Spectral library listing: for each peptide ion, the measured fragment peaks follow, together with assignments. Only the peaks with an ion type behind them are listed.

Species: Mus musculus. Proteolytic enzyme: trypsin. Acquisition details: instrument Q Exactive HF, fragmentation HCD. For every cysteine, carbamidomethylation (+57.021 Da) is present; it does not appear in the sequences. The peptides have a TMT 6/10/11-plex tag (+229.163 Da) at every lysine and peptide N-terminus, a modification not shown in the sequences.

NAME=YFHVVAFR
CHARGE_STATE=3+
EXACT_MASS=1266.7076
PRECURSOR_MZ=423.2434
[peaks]
	120.081 <68> "immonium F"
	136.076 <5> "immonium Y"
	143.118 <3> "int VA-28"
	157.109 <1> "y1-18"
	158.092 <23> "y1-17"
	171.113 <5> "int VA"
	171.149 <10> "int VV-28"
	175.119 <44> "y1"
	191.118 <20> "int AF-28"
	199.144 <9> "int VV"
	209.140 <6> "int HV-28"
	219.113 <10> "int AF"
	230.170 <53> "cleaved tag"
	237.135 <3> "int HV"
	257.140 <3> "int FH-28"
	270.181 <5> "int VVA"
	285.135 <3> "int FH"
	305.161 <29> "y2-17"
	322.187 <8> "y2"
	339.184 <2> "b3(2+)"
	365.238 <31> "a1"
	376.198 <14> "y3-17"
	384.203 <1> "int FHV"
	393.234 <100> "b1"
	475.266 <5> "y4-17"
	492.293 <46> "y4"
	512.307 <34> "a2"
	540.302 <91> "b2"
	591.362 <19> "y5"
	649.366 <10> "a3"
	677.361 <13> "b3"
	728.419 <2> "y6"
Assignment confidence: 0.99

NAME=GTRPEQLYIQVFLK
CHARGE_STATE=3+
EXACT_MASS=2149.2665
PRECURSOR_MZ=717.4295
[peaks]
	120.081 <42> "immonium F"
	136.076 <54> "immonium Y"
	200.139 <12> "int QV-28"
	227.103 <11> "int PE"
	228.134 <7> "int QV"
	230.170 <98> "cleaved tag"
	242.150 <13> "int QL"
	249.160 <10> "int LY-28"
	277.155 <7> "int LY"
	355.161 <12> "int PEQ"
	376.275 <100> "y1"
	385.721 <18> "b5(2+)"
	405.214 <7> "int QLY"
	441.238 <8> "b6-17(2+)"
	449.751 <18> "b6(2+)"
	489.360 <53> "y2"
	497.781 <7> "b7-17(2+)"
	506.292 <24> "b7(2+)"
	527.314 <25> "b3-17"
	544.340 <6> "b3"
	587.824 <35> "b8(2+)"
	588.326 <43> "b8(2+)+i"
	636.428 <70> "y3"
	644.367 <19> "b9(2+)"
	708.396 <24> "b10(2+)"
	708.899 <41> "b10(2+)+i"
	735.496 <30> "y4"
	753.409 <10> "b5-17"
	770.436 <11> "b5"
	846.526 <10> "y5-17"
	863.555 <13> "y5"
	881.469 <20> "b6-17"
	898.494 <11> "b6"
	983.584 <14> "a7"
	994.553 <12> "b7-17"
	1011.577 <8> "b7"
	1146.644 <13> "a8"
	1147.649 <16> "a8+i"
	1157.614 <6> "b8-17"
	1158.613 <8> "b8-17+i"
	1174.640 <17> "b8"
	1259.729 <14> "a9"
	1287.723 <9> "b9"
	1387.785 <7> "a10"
	1388.793 <9> "a10+i"
	1415.781 <6> "b10"
	1416.789 <10> "b10+i"
Assignment confidence: 0.99

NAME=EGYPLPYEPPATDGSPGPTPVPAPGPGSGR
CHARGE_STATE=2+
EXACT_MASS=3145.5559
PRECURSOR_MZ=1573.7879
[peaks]
	175.119 <13> "y1"
	183.149 <4> "int PL-28"
	211.144 <3> "int PL"
	230.170 <46> "cleaved tag"
	233.128 <16> "int YP-28"
	261.123 <9> "int YP"
	266.149 <4> "int PPA"
	309.156 <2> "int PGPG"
	331.217 <4> "a1"
	353.181 <4> "int PGPT"
	359.212 <20> "b1"
	390.166 <11> "int PYE"
	416.234 <41> "b2"
	473.247 <8> "y5"
	482.224 <9> "int PPATD"
	487.217 <3> "int PYEP"
	549.302 <3> "int PGPTPV"
	551.303 <80> "a3"
	579.297 <100> "b3"
	610.294 <13> "y7-17"
	627.320 <27> "y7"
	676.351 <22> "b4"
	761.440 <32> "a5"
	778.384 <4> "y9-17"
	789.434 <38> "b5"
	795.411 <35> "y9"
	991.531 <16> "y11"
	1021.557 <8> "a7"
	1049.544 <4> "b7"
	1150.592 <3> "a8"
	1178.593 <11> "b8"
	1189.628 <4> "y13"
	1343.704 <10> "y15"
	1487.757 <29> "y17"
	1968.968 <12> "y22"
	2358.139 <3> "y25"
Assignment confidence: 0.99